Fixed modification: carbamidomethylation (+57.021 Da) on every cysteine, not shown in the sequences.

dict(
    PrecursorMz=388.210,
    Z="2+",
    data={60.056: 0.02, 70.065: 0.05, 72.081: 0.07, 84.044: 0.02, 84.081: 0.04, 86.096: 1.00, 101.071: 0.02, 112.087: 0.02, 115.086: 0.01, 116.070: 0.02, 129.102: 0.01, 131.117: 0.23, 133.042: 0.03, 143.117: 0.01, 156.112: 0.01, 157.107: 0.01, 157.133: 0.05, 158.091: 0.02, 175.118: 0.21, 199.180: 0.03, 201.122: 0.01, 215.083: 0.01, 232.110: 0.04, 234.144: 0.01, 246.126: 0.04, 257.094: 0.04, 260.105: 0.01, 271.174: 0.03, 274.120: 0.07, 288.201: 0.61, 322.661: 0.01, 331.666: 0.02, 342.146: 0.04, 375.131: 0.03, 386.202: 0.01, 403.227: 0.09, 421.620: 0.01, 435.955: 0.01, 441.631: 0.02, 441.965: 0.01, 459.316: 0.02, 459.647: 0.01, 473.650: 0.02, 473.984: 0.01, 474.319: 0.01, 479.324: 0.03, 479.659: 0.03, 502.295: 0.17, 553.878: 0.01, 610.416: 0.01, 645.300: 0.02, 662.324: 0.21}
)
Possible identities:
* MAAVDIR, good, 95%
Explained intensity: 66%
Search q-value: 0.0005
Measured neutral mass: 774.405 Da
Order not fixed by the main ion series: M1-A3
Explained peaks:
L/I immonium	86.096
y2	288.201
y1	175.118
y4	502.295
y3	403.227
b3	274.120
V immonium	72.081
a3	246.126
y2-NH3	271.174
y1-NH3	158.091
R-NH3 immonium	112.087
y1-H2O	157.107
y3-NH3	386.202

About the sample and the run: Proteins were digested with trypsin.